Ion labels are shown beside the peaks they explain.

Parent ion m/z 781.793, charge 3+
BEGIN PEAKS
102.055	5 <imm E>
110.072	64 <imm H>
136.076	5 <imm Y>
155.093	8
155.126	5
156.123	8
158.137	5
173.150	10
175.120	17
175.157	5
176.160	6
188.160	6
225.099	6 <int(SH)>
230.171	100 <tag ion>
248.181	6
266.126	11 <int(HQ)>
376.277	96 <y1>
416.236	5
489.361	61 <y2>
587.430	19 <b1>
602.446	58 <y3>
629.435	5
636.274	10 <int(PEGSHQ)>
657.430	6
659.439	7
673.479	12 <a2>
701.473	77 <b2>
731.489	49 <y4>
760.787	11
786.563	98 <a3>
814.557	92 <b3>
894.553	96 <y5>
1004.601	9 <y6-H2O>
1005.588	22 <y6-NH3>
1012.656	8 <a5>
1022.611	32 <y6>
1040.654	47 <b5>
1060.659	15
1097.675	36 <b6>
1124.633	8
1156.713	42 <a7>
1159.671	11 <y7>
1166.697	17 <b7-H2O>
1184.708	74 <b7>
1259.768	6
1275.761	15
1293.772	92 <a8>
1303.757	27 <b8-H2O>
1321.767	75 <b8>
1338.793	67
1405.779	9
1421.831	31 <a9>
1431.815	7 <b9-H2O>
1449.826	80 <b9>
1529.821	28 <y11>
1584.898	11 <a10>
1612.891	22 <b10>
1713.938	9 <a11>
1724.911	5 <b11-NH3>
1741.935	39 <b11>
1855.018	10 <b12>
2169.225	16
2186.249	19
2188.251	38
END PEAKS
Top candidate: (tmt)-K(tmt)NIPEGSHQYELLK(tmt)
Certainty: very high
Other candidates: n/a
Modifications: a TMT 6/10/11-plex tag on the N-terminus, a TMT 6/10/11-plex tag on K1 and a TMT 6/10/11-plex tag on K14; Matched intensity: 84%; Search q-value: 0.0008; Precursor neutral mass: 2342.357 Da; Stretches of unproven order: P4-E5

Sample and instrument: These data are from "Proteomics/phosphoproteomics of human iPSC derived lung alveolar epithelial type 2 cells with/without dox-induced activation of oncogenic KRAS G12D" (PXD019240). Sample: Homo sapiens. Proteolysis was carried out with trypsin. These spectra were measured on Q Exactive HF-X. These are deconvoluted peaks, so an ion of higher charge, the precursor included, can appear at its 1+ m/z.